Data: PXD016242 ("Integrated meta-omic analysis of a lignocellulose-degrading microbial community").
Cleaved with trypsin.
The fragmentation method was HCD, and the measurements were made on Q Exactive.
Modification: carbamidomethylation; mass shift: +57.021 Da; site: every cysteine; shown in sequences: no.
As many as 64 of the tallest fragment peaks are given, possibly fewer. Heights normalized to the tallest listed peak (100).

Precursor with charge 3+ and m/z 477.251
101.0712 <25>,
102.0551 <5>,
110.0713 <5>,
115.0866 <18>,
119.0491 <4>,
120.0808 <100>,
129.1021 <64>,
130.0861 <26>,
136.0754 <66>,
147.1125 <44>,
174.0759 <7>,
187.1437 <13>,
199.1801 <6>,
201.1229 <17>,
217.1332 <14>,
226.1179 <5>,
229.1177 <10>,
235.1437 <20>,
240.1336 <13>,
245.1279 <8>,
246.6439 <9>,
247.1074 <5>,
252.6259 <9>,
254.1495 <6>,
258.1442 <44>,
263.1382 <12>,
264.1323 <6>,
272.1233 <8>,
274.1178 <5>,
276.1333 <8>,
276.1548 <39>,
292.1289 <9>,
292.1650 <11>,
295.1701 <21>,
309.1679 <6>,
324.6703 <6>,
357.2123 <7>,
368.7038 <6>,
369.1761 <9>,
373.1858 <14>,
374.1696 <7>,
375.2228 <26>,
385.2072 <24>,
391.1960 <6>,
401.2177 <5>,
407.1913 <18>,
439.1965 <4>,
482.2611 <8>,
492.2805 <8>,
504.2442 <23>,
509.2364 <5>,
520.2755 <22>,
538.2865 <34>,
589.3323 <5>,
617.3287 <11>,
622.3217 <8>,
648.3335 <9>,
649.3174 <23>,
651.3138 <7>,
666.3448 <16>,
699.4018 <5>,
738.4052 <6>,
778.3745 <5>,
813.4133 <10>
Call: YKDIPFQYVEK [99%]
Theoretical neutral mass: 1428.7289 Da; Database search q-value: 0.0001; Measured neutral mass: 1428.731 Da; Order not fixed by the main ion series: Y1-K2
Ion assignments: y1 = 147.1125; y2 = 276.1548; y3 = 375.2228; y4 = 538.2865; y5 = 666.3448; y6 = 813.4133; b2 = 292.1650; b3 = 407.1913; b4 = 520.2755; b5 = 617.3287; b5^2 = 309.1679; y1-18 = 129.1021; y1-17 = 130.0861; y2-18 = 258.1442; y3-18 = 357.2123; y5-18 = 648.3335; y5-17 = 649.3174; y5-18^2 = 324.6703; a4 = 492.2805; a5 = 589.3323; int(DI-28) = 201.1229; int(PF-28) = 217.1332; int(DI) = 229.1177; int(YV-28) = 235.1437; int(PF) = 245.1279; int(YV) = 263.1382; int(QY-28) = 264.1323; int(FQ) = 276.1333; int(QY) = 292.1289; int(PFQ) = 373.1858; int(QYV) = 391.1960; int(FQY) = 439.1965; imm Q = 101.0712; imm E = 102.0551; imm F = 120.0808; imm Y = 136.0754